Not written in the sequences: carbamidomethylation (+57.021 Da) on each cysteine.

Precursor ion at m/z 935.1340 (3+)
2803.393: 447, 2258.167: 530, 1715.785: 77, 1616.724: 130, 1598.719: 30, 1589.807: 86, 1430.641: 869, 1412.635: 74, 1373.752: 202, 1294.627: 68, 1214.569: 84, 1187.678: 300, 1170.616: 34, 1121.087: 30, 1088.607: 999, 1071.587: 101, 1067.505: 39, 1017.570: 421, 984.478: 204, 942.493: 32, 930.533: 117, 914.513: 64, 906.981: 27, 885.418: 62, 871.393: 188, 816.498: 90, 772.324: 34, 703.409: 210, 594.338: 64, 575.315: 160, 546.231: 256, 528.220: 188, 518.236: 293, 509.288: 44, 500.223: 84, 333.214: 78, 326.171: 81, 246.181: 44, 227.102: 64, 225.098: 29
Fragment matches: 225.098 (internal-SH) | 227.102 (internal-PE) | 246.181 (y2) | 326.171 (internal-PEV) | 333.214 (y3) | 509.288 (y9++) | 518.236 (a5) | 528.220 (b5-H2O) | 546.231 (b5) | 575.315 (y5) | 594.338 (y11++) | 703.409 (y6) | 772.324 (b7) | 816.498 (y7) | 871.393 (b8) | 930.533 (y8) | 984.478 (b9) | 1017.570 (y9) | 1067.505 (b10-H2O) | 1071.587 (y10-NH3) | 1088.607 (y10) | 1187.678 (y11) | 1214.569 (b11) | 1373.752 (y12) | 1412.635 (b13-H2O) | 1430.641 (b13) | 1598.719 (b14-H2O) | 1616.724 (b14) | 1715.785 (b15) | 2258.167 (y20) | 2803.393 (parent)
Sequence: ASYSHPEVLTETDWVASNLKNQSVK - very high
Modified residues: none
Elemental formula: C123H191N33O42
Calculated mass: 2802.3824 Da
Protein match: Sulfurtransferase (NVIE_000340, A0A060HM05)
Protein's organism: Nitrososphaera viennensis
Observed mass: 2802.380 Da
Specificity: one end was not made by the enzyme
Residues the ladder does not order: A1-H5, P6-E7, T10-E11, T12-D13, N21-Q22, V24-K25

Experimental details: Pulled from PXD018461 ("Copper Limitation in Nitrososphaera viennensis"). Species: Nitrososphaera viennensis EN76. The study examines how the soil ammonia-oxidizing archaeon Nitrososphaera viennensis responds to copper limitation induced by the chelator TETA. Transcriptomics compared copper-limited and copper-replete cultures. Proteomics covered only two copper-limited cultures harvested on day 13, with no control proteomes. Experimental condition: strain: EN76; material: cells; treatment: copper limitation (TETA chelator); time: 13 days; extract: TRIzol protein extract. Protease used: trypsin. Instrument = Q Exactive Plus. Peaks come from MaxQuant's processed lists, in which most multiply charged fragments are given as 1+.